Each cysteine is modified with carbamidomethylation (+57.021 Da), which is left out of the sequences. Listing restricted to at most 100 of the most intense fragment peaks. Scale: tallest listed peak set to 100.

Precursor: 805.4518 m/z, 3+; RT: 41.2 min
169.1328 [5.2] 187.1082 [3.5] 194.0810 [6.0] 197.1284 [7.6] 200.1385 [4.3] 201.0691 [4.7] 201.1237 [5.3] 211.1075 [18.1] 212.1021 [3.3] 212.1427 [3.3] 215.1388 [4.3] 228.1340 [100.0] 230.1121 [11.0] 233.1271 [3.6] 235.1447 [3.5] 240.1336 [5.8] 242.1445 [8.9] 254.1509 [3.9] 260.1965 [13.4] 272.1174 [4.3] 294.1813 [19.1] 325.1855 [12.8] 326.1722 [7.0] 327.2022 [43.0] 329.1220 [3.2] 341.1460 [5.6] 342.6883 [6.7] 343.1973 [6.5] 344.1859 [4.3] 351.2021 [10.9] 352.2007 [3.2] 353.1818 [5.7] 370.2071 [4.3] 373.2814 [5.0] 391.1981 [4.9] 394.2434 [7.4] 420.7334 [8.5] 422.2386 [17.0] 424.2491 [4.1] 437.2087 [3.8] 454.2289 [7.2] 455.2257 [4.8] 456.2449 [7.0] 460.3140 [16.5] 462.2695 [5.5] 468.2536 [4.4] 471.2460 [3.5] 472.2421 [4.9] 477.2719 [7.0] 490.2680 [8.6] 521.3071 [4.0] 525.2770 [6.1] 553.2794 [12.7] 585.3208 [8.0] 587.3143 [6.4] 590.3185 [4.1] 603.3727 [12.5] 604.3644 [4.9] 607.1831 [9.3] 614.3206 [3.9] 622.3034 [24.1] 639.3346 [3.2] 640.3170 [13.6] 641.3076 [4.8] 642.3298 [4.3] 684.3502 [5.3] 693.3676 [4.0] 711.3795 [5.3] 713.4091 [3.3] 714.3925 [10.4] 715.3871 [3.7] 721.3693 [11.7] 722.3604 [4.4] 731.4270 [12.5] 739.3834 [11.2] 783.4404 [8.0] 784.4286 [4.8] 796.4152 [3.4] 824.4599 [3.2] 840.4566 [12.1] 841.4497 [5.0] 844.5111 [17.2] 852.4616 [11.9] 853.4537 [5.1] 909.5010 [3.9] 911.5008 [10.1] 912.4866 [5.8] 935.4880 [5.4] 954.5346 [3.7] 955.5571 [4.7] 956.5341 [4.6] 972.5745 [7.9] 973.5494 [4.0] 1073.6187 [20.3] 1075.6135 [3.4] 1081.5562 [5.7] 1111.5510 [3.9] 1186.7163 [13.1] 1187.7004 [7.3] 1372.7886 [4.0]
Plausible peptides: {"VQVYPPVGAMSVLTQLQE[+14.0157]SLLK": 0.90}
Modifications: methylation on E18
Theoretical neutral mass: 2413.3291 Da
Precursor error: +1.9 ppm
Share of listed intensity explained: 59%
Protein match: S-arrestin (Sag, P20443)
Measured neutral mass: 2413.334 Da
Order taken from the database: V1-Q2, P6-V7, S11-V12, L21-K22
Annotation:
* 260.1965 = y2 +LK
* 373.2814 = y3 +L
* 460.3140 = y4 +S
* 603.3727 = y5 +E[+14.0157]
* 731.4270 = y6 +Q
* 844.5111 = y7 +L
* 972.5745 = y8 +Q
* 1073.6187 = y9 +T
* 1186.7163 = y10 +L
* 1372.7886 = y12 +SV
* 228.1340 = b2 +VQ
* 327.2022 = b3 +V
* 490.2680 = b4 +Y
* 587.3143 = b5 +P
* 783.4404 = b7 +PV
* 840.4566 = b8 +G
* 911.5008 = b9 +A
* 713.4091 = y6-H2O
* 714.3925 = y6-NH3
* 955.5571 = y8-NH3
* 954.5346 = y18-NH3++
* 211.1075 = b2-NH3
* 1111.5510 = b11-H2O
* 200.1385 = a2
* 462.2695 = a4
* 169.1328 = internal PV-CO
* 187.1082 = internal SV
* 197.1284 = internal PV
* 201.1237 = internal SL
* 212.1021 = internal TQ-H2O
* 215.1388 = internal LT
* 230.1121 = internal TQ
* 254.1509 = internal PVG
* 294.1813 = internal PPV
* 325.1855 = internal PVGA
* 343.1973 = internal LTQ
* 351.2021 = internal PPVG
* 370.2071 = internal QLQ
* 391.1981 = internal QVY
* 422.2386 = internal PPVGA
* 472.2421 = internal LQE[+14.0157]S
* 553.2794 = internal PPVGAM

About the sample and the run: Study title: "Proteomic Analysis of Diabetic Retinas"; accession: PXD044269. The sample is from Mus musculus. Experimental condition: strain: C57BL/6J; material: retina; extract: global proteome (no glycan enrichment). Protein cleavage by trypsin. Spectra were acquired by HCD fragmentation; the instrument was LTQ Orbitrap Velos.